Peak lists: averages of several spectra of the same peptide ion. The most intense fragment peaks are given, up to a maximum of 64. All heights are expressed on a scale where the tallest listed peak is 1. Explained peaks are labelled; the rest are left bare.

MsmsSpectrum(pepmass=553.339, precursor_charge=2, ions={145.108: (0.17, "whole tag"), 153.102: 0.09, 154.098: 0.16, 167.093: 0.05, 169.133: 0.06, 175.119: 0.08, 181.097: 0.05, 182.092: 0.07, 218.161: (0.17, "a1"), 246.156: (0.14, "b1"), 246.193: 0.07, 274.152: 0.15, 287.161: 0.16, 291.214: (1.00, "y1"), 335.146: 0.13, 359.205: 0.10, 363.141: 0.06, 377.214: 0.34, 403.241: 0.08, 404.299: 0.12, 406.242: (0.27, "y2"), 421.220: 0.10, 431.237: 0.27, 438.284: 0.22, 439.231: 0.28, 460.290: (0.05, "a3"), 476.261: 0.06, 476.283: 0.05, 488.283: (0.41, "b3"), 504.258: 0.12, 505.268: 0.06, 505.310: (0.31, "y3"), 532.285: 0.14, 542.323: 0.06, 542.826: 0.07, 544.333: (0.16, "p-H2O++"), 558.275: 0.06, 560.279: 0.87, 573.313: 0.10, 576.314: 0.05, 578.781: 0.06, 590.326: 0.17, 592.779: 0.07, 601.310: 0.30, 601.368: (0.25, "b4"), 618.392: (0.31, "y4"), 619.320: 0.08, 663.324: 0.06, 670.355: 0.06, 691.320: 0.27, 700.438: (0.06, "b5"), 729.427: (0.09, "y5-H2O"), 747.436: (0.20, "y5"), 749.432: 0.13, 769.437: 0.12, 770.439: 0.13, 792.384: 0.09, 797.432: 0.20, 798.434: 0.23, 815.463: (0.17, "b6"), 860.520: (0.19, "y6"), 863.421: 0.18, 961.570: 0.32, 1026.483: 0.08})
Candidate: [+144.1021]-TIELVDK[+144.1021] [0.99]
PTMs: an iTRAQ 4-plex tag on the N-terminus and an iTRAQ 4-plex tag on K7
Elemental formula: C44[13C]6H88N10[15N]2O15
Share of listed intensity explained: 37%
Stretches of unproven order: none

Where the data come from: Biological source: Plasmodium falciparum. Fragment ions were generated by HCD.